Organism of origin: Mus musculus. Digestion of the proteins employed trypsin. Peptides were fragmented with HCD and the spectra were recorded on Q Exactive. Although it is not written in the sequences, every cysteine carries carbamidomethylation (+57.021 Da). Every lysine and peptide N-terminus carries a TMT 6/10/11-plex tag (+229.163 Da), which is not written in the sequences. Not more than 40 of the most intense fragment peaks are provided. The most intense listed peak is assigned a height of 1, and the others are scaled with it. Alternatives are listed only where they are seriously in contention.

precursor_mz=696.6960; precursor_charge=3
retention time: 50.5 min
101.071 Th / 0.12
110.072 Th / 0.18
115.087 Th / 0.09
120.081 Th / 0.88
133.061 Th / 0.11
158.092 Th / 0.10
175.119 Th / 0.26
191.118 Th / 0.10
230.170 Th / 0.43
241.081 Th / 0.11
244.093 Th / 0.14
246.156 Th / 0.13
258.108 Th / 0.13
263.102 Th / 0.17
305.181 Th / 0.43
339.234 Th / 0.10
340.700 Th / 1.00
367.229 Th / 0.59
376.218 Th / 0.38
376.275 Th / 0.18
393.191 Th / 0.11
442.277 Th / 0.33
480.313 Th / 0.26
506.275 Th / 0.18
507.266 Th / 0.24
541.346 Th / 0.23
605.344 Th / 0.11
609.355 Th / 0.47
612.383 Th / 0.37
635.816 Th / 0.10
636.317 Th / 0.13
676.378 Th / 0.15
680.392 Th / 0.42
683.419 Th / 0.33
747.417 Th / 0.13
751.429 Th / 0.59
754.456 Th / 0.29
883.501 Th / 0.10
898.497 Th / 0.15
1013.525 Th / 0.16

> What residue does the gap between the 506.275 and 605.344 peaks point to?
That is a gap of 99.069, so it matches valine (V) (residue mass 99.068).

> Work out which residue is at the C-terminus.
R, arginine.

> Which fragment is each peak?
175.119 y1, 246.156 y2, 393.191 y3, 506.275 y4, 605.344 y5, 676.378 y6, 747.417 y7, 367.229 b1, 480.313 b2, 609.355 b3, 305.181 b3++, 680.392 b4, 340.700 b4++, 751.429 b5, 376.218 b5++, 898.497 b6, 1013.525 b7, 507.266 b7++, 635.816 b9++, 158.092 y1-NH3, 442.277 y4-CH4SO, 541.346 y5-CH4SO, 612.383 y6-CH4SO, 683.419 y7-CH4SO, 754.456 y8-CH4SO, 883.501 y9-CH4SO, 339.234 a1, 244.093 internal-DQ, 258.108 internal-QE, 263.102 internal-FD, 101.071 Imm-Q, 110.072 Imm-H, 120.081 Imm-F, 230.170 cleaved tag, 636.317 b9++ M+1

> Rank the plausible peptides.
HIEAAFDQEAAAVLM[+15.9949]AR (0.99)

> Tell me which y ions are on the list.
y1, y2, y3, y4, y5, y6 and y7.

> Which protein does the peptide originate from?
Protein transport protein Sec23B (Sec23b, Q9D662), residues 514 to 530.